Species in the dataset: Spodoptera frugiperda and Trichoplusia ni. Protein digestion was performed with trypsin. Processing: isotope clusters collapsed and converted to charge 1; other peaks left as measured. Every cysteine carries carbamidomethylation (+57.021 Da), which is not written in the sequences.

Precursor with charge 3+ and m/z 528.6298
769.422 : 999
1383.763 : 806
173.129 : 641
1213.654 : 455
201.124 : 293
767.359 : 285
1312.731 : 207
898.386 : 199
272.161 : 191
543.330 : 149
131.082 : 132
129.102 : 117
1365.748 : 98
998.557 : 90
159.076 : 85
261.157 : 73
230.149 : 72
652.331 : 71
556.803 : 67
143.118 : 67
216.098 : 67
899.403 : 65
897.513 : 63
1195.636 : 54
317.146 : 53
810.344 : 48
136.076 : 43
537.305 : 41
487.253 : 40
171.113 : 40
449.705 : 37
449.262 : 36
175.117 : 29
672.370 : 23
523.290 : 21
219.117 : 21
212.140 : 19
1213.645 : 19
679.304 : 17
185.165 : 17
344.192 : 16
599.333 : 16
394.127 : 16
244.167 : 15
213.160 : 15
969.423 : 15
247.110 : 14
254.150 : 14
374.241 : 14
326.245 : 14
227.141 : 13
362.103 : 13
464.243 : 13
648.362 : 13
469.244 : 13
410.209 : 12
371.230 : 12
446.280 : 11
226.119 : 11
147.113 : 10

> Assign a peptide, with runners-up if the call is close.
1. SLAVTNTKPEPIASR, 99%

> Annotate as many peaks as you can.
y7 769.42 | y13 1383.76 | a2 173.13 | y11 1213.65 | b2 201.12 | y12 1312.73 | b3 272.16 | y5 543.33 | int. AS-CO 131.08 | y13-H2O 1365.75 | y9 998.56 | int. AS 159.08 | int. TK 230.15 | y10++ 556.80 | int. AV-CO 143.12 | int. TN 216.10 | y8 897.51 | y11-H2O 1195.64 | int. TNT 317.15 | int. AV 171.11 | y8++ 449.26 | y1 175.12 | y6 672.37 | int. TK-H2O 212.14 | int. NTK 344.19 | a3 244.17 | b3-H2O 254.15 | b4 371.23

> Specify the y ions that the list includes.
y1, y5, y6, y7, y8, y9, y10, y11, y12 and y13.